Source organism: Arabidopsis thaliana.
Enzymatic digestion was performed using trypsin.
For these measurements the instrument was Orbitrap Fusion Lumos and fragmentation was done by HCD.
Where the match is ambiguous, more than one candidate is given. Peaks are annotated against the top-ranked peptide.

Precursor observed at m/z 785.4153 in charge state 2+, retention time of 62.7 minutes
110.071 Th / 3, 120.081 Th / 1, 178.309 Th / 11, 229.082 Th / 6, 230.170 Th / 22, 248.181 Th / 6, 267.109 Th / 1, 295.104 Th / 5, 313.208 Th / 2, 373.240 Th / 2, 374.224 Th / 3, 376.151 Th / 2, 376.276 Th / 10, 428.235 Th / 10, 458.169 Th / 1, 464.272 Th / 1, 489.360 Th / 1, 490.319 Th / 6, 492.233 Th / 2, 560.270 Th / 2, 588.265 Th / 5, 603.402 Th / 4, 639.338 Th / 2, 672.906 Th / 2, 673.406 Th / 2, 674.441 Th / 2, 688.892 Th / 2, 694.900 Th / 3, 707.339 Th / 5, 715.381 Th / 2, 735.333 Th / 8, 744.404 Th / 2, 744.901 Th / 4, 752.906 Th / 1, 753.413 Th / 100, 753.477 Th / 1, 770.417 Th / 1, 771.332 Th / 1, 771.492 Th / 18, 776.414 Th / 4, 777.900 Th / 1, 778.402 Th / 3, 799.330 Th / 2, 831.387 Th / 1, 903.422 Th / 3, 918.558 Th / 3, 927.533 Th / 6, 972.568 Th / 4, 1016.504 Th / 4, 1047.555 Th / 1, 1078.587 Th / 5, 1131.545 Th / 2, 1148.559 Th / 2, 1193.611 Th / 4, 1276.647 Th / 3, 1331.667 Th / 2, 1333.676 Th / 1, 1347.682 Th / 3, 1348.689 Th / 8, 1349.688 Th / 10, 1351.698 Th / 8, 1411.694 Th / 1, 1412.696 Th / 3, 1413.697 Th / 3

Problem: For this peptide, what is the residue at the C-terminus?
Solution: Lysine, i.e. K.

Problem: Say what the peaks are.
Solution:
* 120.081 = Imm-F
* 230.170 = cleaved tag
* 376.276 = y(1)+
* 428.235 = b(2)-CH4SO+
* 490.319 = y(2)+
* 492.233 = b(2)+
* 588.265 = b(3)-CH4SO+
* 603.402 = y(3)+
* 674.441 = y(4)+
* 735.333 = b(4)-CH4SO+
* 753.413 = parent-CH4SO++
* 771.332 = a(4)+
* 771.492 = y(5)+
* 776.414 = parent-H2O++
* 799.330 = b(4)+
* 903.422 = b(6)-CH4SO+
* 918.558 = y(6)+
* 1016.504 = b(7)-CH4SO+
* 1078.587 = y(7)+
* 1193.611 = y(8)+

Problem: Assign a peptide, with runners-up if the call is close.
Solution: (tmt)-M(ox)DC(cam)FPALNK(tmt), 99%

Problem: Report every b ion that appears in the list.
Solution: b2 and b4.